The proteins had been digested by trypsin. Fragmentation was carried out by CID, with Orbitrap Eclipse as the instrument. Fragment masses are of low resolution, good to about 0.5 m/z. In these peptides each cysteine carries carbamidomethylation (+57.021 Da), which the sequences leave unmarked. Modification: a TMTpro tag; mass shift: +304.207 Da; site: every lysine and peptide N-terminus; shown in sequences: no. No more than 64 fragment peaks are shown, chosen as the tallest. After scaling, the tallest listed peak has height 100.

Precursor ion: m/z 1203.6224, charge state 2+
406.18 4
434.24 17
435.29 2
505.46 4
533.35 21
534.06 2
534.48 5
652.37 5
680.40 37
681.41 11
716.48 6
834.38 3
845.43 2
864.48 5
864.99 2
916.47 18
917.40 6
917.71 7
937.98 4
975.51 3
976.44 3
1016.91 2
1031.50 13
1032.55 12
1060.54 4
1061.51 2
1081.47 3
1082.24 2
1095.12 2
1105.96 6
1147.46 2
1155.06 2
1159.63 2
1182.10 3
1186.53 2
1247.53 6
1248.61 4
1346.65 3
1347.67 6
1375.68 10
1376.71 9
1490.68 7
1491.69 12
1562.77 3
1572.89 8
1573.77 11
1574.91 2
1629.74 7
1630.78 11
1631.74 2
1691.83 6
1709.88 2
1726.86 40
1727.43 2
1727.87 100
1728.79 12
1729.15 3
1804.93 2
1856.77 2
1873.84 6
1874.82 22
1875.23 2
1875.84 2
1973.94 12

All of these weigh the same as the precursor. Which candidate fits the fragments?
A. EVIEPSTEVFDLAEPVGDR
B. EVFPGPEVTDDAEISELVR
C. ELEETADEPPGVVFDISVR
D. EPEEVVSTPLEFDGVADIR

Option B: EVFPGPEVTDDAEISELVR.

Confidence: confident, 99%
Annotation: 406.18 [a1], 434.24 [b1], 435.29 [b1+i], 505.46 [a2], 533.35 [b2], 652.37 [a3], 680.40 [b3], 681.41 [b3+i], 716.48 [y6], 834.38 [b5], 845.43 [y7], 916.47 [y8], 917.40 [y8+i], 1031.50 [y9], 1060.54 [b7], 1061.51 [b7+i], 1159.63 [b8], 1247.53 [y11], 1248.61 [y11+i], 1346.65 [y12], 1347.67 [a10], 1375.68 [b10], 1376.71 [b10+i], 1490.68 [b11], 1572.89 [y14], 1629.74 [y15], 1709.88 [y16-NH3], 1726.86 [y16]